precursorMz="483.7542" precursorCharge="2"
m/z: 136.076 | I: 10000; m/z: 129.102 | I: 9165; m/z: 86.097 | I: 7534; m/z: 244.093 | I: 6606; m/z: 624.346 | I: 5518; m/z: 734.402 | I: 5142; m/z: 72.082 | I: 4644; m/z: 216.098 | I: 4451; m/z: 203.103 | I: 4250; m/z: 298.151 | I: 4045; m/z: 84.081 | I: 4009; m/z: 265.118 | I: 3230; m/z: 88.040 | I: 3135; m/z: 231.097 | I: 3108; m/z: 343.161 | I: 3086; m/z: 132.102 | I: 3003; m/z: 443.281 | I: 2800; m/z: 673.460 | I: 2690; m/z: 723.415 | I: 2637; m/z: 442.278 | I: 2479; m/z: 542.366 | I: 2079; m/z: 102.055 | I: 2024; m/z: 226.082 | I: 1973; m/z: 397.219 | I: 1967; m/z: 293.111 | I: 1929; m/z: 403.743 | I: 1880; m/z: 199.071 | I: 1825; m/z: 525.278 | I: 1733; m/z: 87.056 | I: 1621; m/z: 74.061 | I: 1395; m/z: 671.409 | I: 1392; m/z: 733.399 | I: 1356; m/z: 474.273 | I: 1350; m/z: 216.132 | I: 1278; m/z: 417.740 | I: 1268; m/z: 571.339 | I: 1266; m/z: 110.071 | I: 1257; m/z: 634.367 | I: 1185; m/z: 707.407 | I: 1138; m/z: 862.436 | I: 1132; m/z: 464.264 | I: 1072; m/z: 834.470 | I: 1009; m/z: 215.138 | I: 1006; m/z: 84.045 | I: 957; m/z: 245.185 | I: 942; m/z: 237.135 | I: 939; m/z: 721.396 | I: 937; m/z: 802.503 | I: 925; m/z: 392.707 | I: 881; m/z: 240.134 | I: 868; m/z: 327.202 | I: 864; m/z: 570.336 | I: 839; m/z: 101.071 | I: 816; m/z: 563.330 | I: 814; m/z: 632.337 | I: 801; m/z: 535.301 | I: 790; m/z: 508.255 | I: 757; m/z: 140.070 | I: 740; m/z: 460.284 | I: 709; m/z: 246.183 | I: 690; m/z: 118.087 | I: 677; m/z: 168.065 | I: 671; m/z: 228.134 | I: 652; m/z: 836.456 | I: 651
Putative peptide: NEVVQVHAA (99%)
Mods: none; Elemental formula: C41H67N13O14; Monoisotopic mass: 965.4930 Da; Precursor error: +0.8 ppm; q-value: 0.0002; Organism: Homo sapiens; Residues the ladder does not order: N1-E2, H7-A9
Explained peaks:
- b2, 244.093
- y6, 624.346
- Imm-V, 72.082
- a2, 216.098
- y3, 298.151
- b3, 343.161
- y7, 723.415
- Imm-E, 102.055
- b2-H2O, 226.082
- y4, 397.219
- y5, 525.278
- a1, 87.056
- Imm-H, 110.071
- internal-VQVH, 464.264
- Imm-E-H2O, 84.045
- internal-VVQ, 327.202
- Imm-Q, 101.071
- y5-NH3, 508.255

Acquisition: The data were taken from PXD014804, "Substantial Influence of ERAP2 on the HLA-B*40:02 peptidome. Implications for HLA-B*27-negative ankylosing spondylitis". The sample analysed here came from Homo sapiens. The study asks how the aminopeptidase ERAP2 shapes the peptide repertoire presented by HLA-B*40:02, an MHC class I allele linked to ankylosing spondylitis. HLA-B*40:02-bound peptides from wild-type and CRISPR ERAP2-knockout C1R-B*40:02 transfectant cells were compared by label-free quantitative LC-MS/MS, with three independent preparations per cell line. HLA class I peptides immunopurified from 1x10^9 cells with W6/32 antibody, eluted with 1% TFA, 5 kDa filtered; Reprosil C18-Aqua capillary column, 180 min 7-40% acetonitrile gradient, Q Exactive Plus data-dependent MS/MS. Sample conditions: strain: HMy2.C1R transfected with HLA-B*40:02; material: B lymphoblastoid cells; extract: HLA class I-bound peptides (W6/32 immunoaffinity, acid elution). The peptides were analyzed without enzymatic digestion. MS2 fragmentation method: HCD.